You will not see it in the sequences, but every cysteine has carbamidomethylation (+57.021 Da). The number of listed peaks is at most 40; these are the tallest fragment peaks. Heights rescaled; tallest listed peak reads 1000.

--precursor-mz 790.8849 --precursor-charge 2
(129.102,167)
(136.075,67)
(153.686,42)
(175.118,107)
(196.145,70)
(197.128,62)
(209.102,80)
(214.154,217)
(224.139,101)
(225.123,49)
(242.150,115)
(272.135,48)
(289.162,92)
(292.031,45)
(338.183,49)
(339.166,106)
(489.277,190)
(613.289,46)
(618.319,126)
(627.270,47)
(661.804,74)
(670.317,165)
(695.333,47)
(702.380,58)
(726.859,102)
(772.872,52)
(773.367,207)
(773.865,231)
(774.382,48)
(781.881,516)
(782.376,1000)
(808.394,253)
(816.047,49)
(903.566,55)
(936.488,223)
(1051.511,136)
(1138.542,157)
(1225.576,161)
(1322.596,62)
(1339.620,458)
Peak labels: 175.118 is y1, 289.162 is y2, 489.277 is y4, 618.319 is y5, 808.394 is y6, 936.488 is y7, 1051.511 is y8, 1138.542 is y9, 1225.576 is y10, 613.289 is y10 2+, 1339.620 is y11, 670.317 is y11 2+, 726.859 is y12 2+, 242.150 is b2, 773.367 is b7, 272.135 is y2-NH3, 1322.596 is y11-NH3, 661.804 is y11-NH3 2+, 224.139 is b2-H2O, 225.123 is b2-NH3, 338.183 is b3-H2O, 339.166 is b3-NH3, 627.270 is b6-H2O, 214.154 is a2, 781.881 is precursor-H2O 2+, 782.376 is precursor-NH3 2+
Hits:
  QLNSSDKW(+3.99)ESINR | fairly high
Modified residues: oxidation to kynurenine on W8
Bond coverage: 11 of 12
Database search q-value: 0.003
Neutral mass: 1579.755 Da
Residues whose order the peaks leave open: S10-I11

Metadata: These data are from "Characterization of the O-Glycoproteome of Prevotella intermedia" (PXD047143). The sample was sourced from Prevotella intermedia ATCC 25611 = DSM 20706. Conditions of this sample: strain: ATCC 25611. enzyme=trypsin. The data come from Orbitrap Fusion Lumos.